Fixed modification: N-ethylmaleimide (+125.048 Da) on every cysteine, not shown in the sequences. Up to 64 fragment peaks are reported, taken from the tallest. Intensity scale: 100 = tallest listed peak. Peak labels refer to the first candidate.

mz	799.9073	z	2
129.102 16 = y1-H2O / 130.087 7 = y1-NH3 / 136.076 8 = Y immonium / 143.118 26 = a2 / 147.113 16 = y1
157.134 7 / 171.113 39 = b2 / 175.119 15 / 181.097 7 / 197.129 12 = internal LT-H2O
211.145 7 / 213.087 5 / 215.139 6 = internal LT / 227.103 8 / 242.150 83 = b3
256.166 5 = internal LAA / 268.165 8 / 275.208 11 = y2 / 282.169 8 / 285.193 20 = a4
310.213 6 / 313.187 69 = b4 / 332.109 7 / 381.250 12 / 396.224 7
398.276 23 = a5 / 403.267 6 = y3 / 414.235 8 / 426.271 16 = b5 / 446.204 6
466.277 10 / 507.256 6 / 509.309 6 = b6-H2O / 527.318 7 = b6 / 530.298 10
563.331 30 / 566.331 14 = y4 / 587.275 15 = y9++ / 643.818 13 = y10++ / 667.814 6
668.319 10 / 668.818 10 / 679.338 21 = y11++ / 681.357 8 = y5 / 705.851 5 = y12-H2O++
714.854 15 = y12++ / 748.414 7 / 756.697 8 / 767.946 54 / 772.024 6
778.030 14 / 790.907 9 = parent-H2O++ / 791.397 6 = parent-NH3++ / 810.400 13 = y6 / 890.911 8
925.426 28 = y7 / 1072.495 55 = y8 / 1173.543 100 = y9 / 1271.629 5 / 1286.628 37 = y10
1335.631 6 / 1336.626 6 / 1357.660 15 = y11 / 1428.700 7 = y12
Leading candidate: GLAALTFDEDYQKK [firm, 99%]
Mods: none | Theoretical neutral mass: 1597.7988 Da | Precursor mass error: +0.8 ppm | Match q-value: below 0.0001 | Taxon: Drosophila melanogaster | Observed mass: 1597.800 Da

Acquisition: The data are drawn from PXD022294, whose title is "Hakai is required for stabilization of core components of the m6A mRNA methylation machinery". The sample was sourced from Drosophila melanogaster. Recorded for this sample: strain: S2R+; material: cells; genotype: control knockdown (lacZ dsRNA). The proteins underwent trypsin digestion. Acquisition details: instrument Q Exactive Plus, fragmentation HCD.